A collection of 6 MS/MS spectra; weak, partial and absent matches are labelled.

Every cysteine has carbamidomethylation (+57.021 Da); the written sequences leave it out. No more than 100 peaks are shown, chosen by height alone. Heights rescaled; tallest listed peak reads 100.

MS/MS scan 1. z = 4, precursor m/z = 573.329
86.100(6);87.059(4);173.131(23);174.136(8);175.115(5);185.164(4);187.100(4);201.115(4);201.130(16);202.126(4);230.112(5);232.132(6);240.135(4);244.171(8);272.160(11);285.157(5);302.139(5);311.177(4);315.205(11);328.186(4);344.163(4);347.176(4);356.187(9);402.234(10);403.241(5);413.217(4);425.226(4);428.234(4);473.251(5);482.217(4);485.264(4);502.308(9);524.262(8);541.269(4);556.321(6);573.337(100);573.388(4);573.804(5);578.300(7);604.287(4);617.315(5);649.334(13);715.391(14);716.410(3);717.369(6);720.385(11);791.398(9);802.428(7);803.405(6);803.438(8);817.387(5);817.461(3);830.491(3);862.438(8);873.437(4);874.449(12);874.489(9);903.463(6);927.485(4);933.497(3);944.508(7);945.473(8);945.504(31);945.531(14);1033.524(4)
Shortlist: not identified
Observed mass: 2289.287 Da

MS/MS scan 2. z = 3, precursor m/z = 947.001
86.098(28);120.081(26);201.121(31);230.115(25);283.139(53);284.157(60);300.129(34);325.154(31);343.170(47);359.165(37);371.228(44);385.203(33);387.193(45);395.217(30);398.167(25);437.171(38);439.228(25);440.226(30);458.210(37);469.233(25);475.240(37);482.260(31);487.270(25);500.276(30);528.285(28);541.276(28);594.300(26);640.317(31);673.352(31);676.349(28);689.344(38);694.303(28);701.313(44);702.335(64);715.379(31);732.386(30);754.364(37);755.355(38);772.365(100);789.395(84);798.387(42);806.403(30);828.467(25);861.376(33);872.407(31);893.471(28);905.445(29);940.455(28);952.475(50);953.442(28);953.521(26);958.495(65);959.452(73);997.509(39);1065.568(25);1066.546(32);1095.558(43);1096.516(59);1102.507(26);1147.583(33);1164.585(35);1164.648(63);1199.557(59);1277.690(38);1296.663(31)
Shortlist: not identified
Observed mass: 2837.981 Da

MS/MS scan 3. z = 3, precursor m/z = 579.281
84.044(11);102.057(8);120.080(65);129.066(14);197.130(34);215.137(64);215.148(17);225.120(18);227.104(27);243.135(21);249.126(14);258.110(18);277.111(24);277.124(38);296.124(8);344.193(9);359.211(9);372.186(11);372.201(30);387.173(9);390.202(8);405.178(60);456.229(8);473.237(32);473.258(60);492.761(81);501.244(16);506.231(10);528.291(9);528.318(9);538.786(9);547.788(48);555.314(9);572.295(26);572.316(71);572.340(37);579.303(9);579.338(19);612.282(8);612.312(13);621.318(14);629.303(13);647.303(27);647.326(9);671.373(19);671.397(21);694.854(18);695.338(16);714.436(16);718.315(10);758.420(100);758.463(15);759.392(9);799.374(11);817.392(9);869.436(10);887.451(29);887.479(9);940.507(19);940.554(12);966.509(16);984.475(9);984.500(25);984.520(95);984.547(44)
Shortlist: none found
Observed mass: 1734.821 Da

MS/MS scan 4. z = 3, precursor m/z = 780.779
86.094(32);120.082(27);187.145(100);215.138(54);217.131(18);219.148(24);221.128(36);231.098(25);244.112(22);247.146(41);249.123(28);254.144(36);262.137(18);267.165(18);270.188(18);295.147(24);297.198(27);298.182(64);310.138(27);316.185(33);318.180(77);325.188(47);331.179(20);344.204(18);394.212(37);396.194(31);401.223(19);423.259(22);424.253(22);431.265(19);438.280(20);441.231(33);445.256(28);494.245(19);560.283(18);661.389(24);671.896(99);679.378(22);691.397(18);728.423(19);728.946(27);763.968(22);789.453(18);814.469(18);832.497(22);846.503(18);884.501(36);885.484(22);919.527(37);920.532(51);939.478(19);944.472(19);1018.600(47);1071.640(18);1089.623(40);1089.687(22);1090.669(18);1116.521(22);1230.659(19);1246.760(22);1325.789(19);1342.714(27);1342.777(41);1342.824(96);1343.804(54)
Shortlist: none found
Observed mass: 2339.315 Da

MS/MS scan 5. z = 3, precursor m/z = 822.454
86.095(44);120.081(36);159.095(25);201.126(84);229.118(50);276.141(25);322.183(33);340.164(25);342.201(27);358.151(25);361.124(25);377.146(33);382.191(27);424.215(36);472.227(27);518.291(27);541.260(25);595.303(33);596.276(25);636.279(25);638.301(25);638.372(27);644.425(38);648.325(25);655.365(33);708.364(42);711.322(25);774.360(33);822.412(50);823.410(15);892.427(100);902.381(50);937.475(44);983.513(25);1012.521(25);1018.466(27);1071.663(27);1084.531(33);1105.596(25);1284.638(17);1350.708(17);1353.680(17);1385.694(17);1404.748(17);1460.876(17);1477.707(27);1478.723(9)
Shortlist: no reliable match
Observed mass: 2464.340 Da

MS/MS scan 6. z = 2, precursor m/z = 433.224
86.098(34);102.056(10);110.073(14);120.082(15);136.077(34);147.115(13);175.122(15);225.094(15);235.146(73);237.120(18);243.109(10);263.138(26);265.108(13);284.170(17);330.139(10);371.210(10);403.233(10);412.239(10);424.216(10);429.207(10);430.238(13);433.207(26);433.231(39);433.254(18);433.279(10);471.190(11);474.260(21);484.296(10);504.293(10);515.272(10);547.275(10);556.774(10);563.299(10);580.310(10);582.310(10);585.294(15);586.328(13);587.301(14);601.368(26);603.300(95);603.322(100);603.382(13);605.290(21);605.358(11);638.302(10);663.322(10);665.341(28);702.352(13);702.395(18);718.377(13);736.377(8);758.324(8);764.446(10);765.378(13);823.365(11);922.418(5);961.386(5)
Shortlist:
1) YVEAQQK, probability 40%
Observed mass: 864.433 Da
Interpreted peaks:
ion	m/z
imm Y	136.08
y1	147.12
a2	235.15
b2	263.14
y3	403.23
p-H2O++	424.22
y4	474.26
y5-H2O	585.29
y5	603.30

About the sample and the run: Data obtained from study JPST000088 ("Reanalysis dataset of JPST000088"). The sample was taken from Homo sapiens. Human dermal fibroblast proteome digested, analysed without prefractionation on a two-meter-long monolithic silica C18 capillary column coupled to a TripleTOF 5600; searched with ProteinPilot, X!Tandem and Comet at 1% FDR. The digestion used trypsin. Acquisition instrument: TripleTOF 5600.